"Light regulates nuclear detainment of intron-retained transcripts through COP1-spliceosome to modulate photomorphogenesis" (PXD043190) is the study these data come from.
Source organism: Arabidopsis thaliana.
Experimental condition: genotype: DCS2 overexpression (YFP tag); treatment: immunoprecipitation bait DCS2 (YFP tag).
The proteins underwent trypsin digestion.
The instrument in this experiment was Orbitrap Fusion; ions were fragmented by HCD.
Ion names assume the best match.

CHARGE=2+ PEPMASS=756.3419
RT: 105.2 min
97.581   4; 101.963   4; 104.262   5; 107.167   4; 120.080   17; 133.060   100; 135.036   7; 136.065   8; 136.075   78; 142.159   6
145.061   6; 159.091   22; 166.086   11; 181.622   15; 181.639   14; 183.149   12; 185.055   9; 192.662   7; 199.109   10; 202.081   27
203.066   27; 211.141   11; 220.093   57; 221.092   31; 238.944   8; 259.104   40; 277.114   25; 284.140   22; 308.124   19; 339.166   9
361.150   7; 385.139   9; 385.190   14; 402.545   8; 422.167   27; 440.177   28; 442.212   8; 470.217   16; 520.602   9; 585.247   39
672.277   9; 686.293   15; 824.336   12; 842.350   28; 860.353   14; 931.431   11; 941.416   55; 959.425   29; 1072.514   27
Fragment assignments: 133.060 y(1); 220.093 y(2); 277.114 y(3); 440.177 y(4); 941.416 y(9); 199.109 b(2); 385.190 b(3); 686.293 b(5); 860.353 b(7); 959.425 b(8); 1072.514 b(9); 202.081 y(2)-H2O; 203.066 y(2)-NH3; 259.104 y(3)-H2O; 422.167 y(4)-H2O; 842.350 b(7)-H2O; 931.431 a(8); 145.061 int. GS; 221.092 int. YG; 284.140 int. PW; 308.124 int. YGS; 470.217 int. PWW; 585.247 int. PWWD; 672.277 int. PWWDS; 136.075 immonium Y; 159.091 immonium W
Best candidate: TPWWDSSVIYGSN (confident)
PTMs: none; Molecular formula: C70H94N16O22; Error: -2.4 ppm; Intensity explained: 79%; Cleavages seen: 10 of 12; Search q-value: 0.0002; Neutral mass: 1510.669 Da; Cleavage: one end was not made by the enzyme; Residues whose order the peaks leave open: T1-P2